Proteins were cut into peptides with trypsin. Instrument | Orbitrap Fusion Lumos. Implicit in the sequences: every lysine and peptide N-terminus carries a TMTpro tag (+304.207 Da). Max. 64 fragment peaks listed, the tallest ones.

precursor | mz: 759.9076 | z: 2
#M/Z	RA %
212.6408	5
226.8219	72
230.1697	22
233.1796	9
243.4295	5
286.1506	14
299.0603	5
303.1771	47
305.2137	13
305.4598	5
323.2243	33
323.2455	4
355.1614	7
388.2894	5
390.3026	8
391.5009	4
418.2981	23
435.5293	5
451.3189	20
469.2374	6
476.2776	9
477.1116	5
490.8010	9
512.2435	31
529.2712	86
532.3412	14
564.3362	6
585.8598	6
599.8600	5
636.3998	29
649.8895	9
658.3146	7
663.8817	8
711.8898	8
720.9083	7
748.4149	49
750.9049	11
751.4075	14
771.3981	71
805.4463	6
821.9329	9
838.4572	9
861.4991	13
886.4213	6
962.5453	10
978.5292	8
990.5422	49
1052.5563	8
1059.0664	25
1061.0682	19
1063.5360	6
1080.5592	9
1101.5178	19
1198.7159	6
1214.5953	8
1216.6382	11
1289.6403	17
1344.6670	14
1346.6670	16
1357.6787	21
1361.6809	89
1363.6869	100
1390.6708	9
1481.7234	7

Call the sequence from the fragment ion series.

The precursor at m/z 759.9076 with charge 2+ has a neutral mass of 1517.801 Da.

y series read C-terminus first; origin at water plus a proton (19.018):
y2 303.1771: +284.1593 = a mass that would fit Q + R
y4 529.2712: +226.0941 = a mass that would fit E + P
y5 658.3146: +129.0434 = E
y6 771.3981: +113.0835 = L/I
y7 886.4213: +115.0232 = D
y9 1101.5178: +215.0965 = a mass that would fit N + T, or Q + S
Step from the last y ion to MH+: 417.29 = L/I with the terminal +304.21

b ions, from the N-terminus, starting at a proton (1.007):
b1 418.2981: +417.2908 = L/I with the terminal +304.21
b2 532.3412: +114.0431 = N
b4 748.4149: +216.0737 = a mass that would fit C + L/I, or D + T, or E + S
b5 861.4991: +113.0842 = L/I
b6 990.5422: +129.0431 = E
b8 1216.6382: +226.0960 = a mass that would fit E + P
Remainder from the last b ion to MH+ minus water: 284.16 = a mass that would fit Q + R

Between the cleavages of b 532.3412 and y 886.4213, by the precursor mass: 101.05 = T

What the steps support is LNTDLE<gap 226.0960><gap 284.1593>; they leave the rest open. Each L may be isoleucine.

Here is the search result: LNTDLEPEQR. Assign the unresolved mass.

The gap of 226.0960 is PE, calculated 226.095.
The gap of 284.1593 is QR, calculated 284.160.
Whole peptide: calculated 1517.801 Da, measured 1517.801.

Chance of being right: 99%
Labelled peaks: y2-NH3 (286.1506) | y2 (303.1771) | intact tag (305.2137) | internal-PEQ (355.1614) | a1 (390.3026) | b1 (418.2981) | y4-NH3 (512.2435) | y4 (529.2712) | b2 (532.3412) | y5 (658.3146) | b4 (748.4149) | parent-H2O++ (750.9049) | parent-H2O++ isotope (751.4075) | y6 (771.3981) | b5 (861.4991) | y7 (886.4213) | a6 (962.5453) | b6 (990.5422) | y9 (1101.5178) | b8 (1216.6382)